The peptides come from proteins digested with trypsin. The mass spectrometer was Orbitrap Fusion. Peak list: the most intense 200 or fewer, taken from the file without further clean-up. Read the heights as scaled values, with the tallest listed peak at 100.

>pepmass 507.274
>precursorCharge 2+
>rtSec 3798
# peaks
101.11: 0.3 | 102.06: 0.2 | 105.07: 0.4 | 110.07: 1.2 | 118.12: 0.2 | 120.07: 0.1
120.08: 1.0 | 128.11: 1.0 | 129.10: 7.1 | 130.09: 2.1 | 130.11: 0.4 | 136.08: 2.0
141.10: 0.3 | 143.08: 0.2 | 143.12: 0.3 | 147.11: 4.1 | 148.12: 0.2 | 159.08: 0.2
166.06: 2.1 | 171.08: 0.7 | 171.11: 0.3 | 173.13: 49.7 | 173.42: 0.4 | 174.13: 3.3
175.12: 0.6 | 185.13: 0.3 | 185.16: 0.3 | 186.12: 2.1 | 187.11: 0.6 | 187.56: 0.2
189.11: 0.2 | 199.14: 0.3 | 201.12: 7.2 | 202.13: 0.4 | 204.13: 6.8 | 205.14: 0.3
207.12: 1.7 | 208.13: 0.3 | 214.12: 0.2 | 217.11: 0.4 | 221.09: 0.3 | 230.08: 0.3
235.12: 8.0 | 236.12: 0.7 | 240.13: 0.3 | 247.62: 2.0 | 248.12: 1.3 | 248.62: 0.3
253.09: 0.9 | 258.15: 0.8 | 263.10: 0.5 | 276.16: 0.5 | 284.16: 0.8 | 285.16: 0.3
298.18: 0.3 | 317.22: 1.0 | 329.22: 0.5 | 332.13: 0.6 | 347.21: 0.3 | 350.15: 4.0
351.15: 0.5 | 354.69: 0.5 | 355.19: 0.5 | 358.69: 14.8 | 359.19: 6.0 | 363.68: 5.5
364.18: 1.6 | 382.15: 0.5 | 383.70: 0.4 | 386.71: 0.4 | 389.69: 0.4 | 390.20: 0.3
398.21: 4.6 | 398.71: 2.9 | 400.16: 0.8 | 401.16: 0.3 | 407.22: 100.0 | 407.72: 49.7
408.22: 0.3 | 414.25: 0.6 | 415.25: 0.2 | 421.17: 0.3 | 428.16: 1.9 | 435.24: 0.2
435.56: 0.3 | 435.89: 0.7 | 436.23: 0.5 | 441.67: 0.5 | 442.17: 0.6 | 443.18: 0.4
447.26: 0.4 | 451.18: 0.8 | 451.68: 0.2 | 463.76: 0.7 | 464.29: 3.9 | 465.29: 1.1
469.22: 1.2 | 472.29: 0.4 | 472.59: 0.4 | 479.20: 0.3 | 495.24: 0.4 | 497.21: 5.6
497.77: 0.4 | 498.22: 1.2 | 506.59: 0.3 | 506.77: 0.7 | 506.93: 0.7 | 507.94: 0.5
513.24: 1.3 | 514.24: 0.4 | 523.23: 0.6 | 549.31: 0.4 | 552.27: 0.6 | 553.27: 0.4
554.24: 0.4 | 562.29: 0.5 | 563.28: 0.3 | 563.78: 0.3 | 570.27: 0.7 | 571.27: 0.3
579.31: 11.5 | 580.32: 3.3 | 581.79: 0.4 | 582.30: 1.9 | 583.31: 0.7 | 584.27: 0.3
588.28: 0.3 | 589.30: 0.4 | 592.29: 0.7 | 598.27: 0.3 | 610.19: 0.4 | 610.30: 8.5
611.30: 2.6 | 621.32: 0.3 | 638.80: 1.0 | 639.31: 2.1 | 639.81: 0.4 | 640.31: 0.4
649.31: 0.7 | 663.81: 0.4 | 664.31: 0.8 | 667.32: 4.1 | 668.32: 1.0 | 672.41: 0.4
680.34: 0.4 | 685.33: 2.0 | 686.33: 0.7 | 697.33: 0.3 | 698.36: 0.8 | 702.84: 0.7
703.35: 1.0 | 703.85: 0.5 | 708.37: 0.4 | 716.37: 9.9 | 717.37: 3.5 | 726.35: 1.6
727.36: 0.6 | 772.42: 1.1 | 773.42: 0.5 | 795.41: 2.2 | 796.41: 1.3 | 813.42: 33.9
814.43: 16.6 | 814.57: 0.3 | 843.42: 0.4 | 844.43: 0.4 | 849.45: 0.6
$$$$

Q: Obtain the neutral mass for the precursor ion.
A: Applying (m/z − 1.00728) × 2 yields 1012.533 Da.

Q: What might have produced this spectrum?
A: SIPHDFIGK
Estimated confidence: high

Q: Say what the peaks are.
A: 101.11 = K immonium, 110.07 = H immonium, 120.08 = F immonium, 129.10 = y1-H2O, 130.09 = y1-NH3, 130.11 = y1-H2O iso1, 143.12 = internal IG-CO, 147.11 = y1, 148.12 = y1 iso1, 171.11 = internal IG, 173.13 = a2, 174.13 = a2 iso1, 186.12 = y2-H2O, 187.11 = y2-NH3, 201.12 = b2, 202.13 = b2 iso1, 204.13 = y2, 205.14 = y2 iso1, 207.12 = internal PH-CO, 208.13 = internal PH-CO iso1, 235.12 = internal PH, 236.12 = internal PH iso1, 253.09 = internal HD, 263.10 = internal DF, 298.18 = b3, 317.22 = y3, 350.15 = internal PHD, 351.15 = internal PHD iso1, 358.69 = y6++, 359.19 = y6++ iso1, 398.21 = y7-H2O++, 398.71 = y7-H2O++ iso1, 400.16 = internal HDF, 401.16 = internal HDF iso1, 407.22 = y7++, 407.72 = y7++ iso1, 408.22 = y7++ iso2, 435.24 = b4, 447.26 = y4-NH3, 463.76 = y8++, 464.29 = y4, 465.29 = y4 iso1, 497.21 = internal PHDF, 498.22 = internal PHDF iso1, 513.24 = internal HDFI, 514.24 = internal HDFI iso1, 579.31 = y5, 580.32 = y5 iso1, 610.30 = internal PHDFI, 611.30 = internal PHDFI iso1, 667.32 = internal PHDFIG, 668.32 = internal PHDFIG iso1, 697.33 = b6, 698.36 = y6-H2O, 716.37 = y6, 717.37 = y6 iso1, 795.41 = y7-H2O, 796.41 = y7-H2O iso1, 813.42 = y7, 814.43 = y7 iso1

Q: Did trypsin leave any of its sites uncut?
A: It has none.